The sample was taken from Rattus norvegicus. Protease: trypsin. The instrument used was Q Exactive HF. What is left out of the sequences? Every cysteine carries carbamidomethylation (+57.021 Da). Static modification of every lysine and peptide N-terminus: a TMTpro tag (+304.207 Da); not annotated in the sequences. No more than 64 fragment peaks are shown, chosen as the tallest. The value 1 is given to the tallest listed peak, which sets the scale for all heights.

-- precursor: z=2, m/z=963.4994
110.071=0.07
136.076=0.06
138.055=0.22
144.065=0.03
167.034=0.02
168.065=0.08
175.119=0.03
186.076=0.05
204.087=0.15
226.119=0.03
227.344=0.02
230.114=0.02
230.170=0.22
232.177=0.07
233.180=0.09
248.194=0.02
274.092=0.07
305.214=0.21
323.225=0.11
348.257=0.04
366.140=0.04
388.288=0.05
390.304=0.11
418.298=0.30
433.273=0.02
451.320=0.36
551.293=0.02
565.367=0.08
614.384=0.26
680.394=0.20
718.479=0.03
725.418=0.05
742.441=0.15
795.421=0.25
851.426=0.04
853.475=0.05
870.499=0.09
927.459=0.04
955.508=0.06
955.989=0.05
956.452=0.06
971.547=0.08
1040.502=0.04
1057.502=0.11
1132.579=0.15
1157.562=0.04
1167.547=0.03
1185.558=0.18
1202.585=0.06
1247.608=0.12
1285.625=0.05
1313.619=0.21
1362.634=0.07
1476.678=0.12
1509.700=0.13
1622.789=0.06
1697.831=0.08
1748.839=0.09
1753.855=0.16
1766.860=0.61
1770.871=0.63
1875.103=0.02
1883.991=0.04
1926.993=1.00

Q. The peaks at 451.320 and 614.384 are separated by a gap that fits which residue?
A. With a residue mass of 163.063, tyrosine (Y) matches the gap of 163.064.

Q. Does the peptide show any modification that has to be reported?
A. No, none to report.

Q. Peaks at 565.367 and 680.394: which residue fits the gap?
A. Measured gap 115.027 versus residue mass 115.027: a match to aspartate (D).

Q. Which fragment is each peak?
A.
y1 451.32
y2 614.38
y3 742.44
y4 870.50
y5 971.55
b1 418.30
b2 565.37
b3 680.39
b4 795.42
y3-NH3 725.42
y4-NH3 853.48
a1 390.30
immonium Y 136.08
intact tag 305.21

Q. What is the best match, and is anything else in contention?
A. LFDDCTQQYK, probability 0.99

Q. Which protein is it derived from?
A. Serine/threonine-protein phosphatase 2A 56 kDa regulatory subunit (Ppp2r5d, A0A8I6A6K6), residues 549 to 558.

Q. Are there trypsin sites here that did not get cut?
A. No missed cleavages.

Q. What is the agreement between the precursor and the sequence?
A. The computed m/z is 963.4998; the error is therefore -0.4 ppm.